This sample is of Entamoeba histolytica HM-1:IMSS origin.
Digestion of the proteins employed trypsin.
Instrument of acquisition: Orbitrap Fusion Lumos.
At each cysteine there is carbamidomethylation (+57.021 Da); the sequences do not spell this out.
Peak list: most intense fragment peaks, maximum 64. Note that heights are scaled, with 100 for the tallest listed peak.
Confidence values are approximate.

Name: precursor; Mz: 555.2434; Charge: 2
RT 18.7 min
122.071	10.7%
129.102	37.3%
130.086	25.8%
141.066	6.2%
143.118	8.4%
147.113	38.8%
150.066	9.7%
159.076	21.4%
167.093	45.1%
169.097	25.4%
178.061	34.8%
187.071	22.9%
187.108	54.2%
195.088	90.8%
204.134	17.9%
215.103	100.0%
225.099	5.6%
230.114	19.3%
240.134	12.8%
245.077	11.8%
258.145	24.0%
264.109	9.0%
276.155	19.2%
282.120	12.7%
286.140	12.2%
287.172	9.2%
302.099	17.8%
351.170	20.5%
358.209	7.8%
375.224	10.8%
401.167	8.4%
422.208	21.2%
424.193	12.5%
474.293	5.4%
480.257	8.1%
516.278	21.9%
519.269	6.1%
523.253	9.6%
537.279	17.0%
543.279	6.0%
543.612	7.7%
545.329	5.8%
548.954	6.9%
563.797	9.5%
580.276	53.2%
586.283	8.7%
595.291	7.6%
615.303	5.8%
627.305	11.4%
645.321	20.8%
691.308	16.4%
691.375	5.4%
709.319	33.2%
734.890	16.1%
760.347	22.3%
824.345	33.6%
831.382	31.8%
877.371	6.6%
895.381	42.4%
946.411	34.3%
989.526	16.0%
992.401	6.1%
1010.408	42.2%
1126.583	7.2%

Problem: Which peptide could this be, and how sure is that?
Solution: VDADEGTAM[Oxidation]GK
Estimated probability: 99%
Could also be: none close

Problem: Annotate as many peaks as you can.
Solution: y1-18 (129.102) | y1-17 (130.086) | int(GT-18) (141.066) | y1 (147.113) | int(GT) (159.076) | int(DA) (187.071) | a2 (187.108) | y2 (204.134) | b2 (215.103) | int(GTA) (230.114) | int(DE) (245.077) | a3 (258.145) | b3 (286.140) | y3-64 (287.172) | int(DAD) (302.099) | y3 (351.170) | y4-64 (358.209) | b4 (401.167) | y4 (422.208) | y6-64 (516.278) | y5 (523.253) | y6 (580.276) | y7-64 (645.321) | y7-18 (691.308) | y7 (709.319) | y8-64 (760.347) | y8 (824.345) | y9-64 (831.382) | y9-18 (877.371) | y9 (895.381) | y10-64 (946.411) | y10-18 (992.401) | y10 (1010.408)

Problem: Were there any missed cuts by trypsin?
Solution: The peptide contains none.

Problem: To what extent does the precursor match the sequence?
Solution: Calculated m/z: 555.2426; error: +1.4 ppm.